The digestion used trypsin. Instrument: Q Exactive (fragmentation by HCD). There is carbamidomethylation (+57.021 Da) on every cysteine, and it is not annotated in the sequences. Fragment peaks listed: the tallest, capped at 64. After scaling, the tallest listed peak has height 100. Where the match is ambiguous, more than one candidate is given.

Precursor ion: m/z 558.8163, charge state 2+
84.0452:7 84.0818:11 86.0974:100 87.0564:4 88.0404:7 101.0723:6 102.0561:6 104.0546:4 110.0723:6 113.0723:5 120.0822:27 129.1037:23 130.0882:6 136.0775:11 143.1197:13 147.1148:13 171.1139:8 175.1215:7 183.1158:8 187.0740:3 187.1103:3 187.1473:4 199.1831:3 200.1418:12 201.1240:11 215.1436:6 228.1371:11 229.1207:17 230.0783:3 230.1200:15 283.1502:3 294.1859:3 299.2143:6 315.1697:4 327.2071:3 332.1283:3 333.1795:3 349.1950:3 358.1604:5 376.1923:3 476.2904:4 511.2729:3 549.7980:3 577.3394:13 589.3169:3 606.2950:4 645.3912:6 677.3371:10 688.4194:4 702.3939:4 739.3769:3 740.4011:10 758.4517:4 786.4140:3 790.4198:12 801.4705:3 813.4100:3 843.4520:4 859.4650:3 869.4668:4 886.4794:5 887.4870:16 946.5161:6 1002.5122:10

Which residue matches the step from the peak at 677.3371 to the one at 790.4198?
With a residue mass of 113.0841, leucine or isoleucine (L/I) matches the gap of 113.0827.

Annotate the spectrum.
147.1148 (y(1)+ +K), 333.1795 (y(3)+ +GE), 606.2950 (y(5)+ +CI), 677.3371 (y(6)+ +A), 790.4198 (y(7)+ +I), 946.5161 (y(9)+ +GV), 171.1139 (b(2)+ +GL), 228.1371 (b(3)+ +G), 327.2071 (b(4)+ +V), 129.1037 (y(1)-H2O+), 130.0882 (y(1)-NH3+), 315.1697 (y(3)-H2O+), 143.1197 (a(2)+), 200.1418 (a(3)+), 84.0452 (Imm-E-H2O), 84.0818 (Imm-K-NH3), 86.0974 (Imm-L/I), 102.0561 (Imm-E)

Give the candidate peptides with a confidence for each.
GLGVIACIGEK (0.99)

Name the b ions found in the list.
b2, b3 and b4.

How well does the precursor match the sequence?
Taking 558.8077 as the calculated m/z, the error equals +15.4 ppm.

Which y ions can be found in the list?
y1, y3, y5, y6, y7 and y9.